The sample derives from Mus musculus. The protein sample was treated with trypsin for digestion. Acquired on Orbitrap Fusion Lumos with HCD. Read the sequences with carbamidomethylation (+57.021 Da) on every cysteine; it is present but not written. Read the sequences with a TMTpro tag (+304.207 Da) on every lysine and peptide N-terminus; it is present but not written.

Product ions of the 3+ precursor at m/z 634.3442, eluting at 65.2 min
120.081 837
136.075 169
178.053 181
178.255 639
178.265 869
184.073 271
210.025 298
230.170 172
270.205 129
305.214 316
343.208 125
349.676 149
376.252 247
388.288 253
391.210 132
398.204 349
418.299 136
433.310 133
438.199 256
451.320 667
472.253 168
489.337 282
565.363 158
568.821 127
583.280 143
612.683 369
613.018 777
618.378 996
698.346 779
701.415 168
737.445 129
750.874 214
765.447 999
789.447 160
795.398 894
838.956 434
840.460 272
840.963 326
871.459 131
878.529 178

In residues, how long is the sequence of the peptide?
Length: 14 residues.

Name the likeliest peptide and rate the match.
AIEFLNNPPEEAPR (confidence 0.99)

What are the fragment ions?
y3 343.208; y4 472.253; y6 698.346; y6²⁺ 349.676; y7 795.398; y7²⁺ 398.204; b1 376.252; b2 489.337; b3 618.378; b4 765.447; b5 878.529; y5-H2O 583.280; internal-NPPE 438.199; imm. F 120.081; cleaved tag 305.214

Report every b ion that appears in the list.
b1, b2, b3, b4 and b5.

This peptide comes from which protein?
La-related protein 7 (Larp7, Q05CL8), residues 176 to 189 (shared; other genes: 1).

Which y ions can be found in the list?
y3, y4, y6 and y7.

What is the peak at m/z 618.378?
m/z 618.378 is due to b3, that is, the first 3 residues (AIE), charge 1+.